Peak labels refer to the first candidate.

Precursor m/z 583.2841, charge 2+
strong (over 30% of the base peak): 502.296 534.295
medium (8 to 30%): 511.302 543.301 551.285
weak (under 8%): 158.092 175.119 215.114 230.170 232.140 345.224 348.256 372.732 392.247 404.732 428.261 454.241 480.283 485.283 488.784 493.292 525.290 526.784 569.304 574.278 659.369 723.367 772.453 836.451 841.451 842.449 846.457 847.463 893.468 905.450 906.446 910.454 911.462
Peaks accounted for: y1 at 175.12 | y2 at 232.14 | y3 at 345.22 | b1 at 392.25 | b2 at 493.29 | y1-NH3 at 158.09 | y2-NH3 at 215.11 | y4-H3PO4 at 428.26 | b4-H3PO4 at 723.37 | b5-H3PO4 at 836.45 | b6-H3PO4 at 893.47 | prec-H3PO4^2 at 534.30 | prec-CH4SO^2 at 551.29 | prec-H2O^2 at 574.28
Putative IDs:
- (+304.21)-STM(+15.99)T(+79.97)LGR 98%
Modifications: a TMTpro tag on the N-terminus, oxidation on M3 and phosphorylation on T4 | Calculated mass: 1164.5535 Da | Mass error: +0.2 ppm | Explained intensity: 37% | Bonds covered: 5 of 6 | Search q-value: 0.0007 | From protein: ELKS/Rab6-interacting/CAST family member 1 (ERC1, Q8IUD2) | Residues: 87-93 | Observed mass: 1164.554 Da

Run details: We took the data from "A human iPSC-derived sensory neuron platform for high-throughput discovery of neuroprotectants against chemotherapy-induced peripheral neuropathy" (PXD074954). Organism(s): Homo sapiens. Experimental condition: run type: fraction series; extract: Fe-NTA phosphopeptide enrichment; fraction: 14. Enzymatic digestion was performed using trypsin. Data were collected with HCD fragmentation on Orbitrap Ascend.